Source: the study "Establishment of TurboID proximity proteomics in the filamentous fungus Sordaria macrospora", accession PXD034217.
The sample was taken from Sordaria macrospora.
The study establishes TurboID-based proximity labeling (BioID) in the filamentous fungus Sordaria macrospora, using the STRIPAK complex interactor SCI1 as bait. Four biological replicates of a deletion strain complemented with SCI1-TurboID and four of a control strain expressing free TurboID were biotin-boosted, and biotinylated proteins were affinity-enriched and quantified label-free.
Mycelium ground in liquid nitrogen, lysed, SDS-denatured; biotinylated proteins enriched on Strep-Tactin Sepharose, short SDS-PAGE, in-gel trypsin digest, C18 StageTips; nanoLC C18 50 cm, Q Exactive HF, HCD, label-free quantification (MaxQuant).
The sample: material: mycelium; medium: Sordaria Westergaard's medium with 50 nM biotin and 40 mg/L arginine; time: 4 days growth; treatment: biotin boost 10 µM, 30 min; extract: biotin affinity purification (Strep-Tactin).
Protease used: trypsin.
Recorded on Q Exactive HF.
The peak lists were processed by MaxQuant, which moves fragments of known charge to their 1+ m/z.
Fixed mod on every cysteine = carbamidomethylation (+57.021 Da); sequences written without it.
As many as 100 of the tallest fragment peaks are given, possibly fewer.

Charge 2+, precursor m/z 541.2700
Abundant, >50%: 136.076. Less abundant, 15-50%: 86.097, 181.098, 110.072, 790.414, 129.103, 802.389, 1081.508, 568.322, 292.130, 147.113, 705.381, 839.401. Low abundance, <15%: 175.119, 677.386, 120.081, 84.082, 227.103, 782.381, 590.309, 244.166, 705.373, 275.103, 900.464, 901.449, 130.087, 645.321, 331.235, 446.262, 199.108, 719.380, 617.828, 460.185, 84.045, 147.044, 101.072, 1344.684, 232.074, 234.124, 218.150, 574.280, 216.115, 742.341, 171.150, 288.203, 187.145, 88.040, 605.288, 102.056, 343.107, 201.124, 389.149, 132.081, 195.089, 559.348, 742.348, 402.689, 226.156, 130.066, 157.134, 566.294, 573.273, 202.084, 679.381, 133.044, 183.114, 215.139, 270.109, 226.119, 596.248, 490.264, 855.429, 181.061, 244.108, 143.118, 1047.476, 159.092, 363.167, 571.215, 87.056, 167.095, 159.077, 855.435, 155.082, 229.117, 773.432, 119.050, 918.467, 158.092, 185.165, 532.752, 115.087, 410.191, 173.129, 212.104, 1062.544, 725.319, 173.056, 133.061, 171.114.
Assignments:
mz,ion
147.113,y1 +K
218.150,y2 +A
331.235,y3 +L
446.262,y4 +D
559.348,y5 +I
719.380,y6 +C
790.414,y7 +A
918.467,y8 +Q
292.130,b2 +YQ
363.167,b3 +A
129.103,y1-H2O
130.087,y1-NH3
201.124,y2-NH3
900.464,y8-H2O
901.449,y8-NH3
275.103,b2-NH3
389.149,int. CID
460.185,int. ACID
84.045,imm Q-NH3
84.082,imm K-NH3
86.097,imm L/I
88.040,imm D
101.072,imm Q
133.044,imm C(cam)
136.076,imm Y
Candidate: YQACIDLAK
P(correct): 99%
Formula: C47H76N12O15S | Matched intensity: 42% | Taxon: Sordaria macrospora | Order taken from the database: none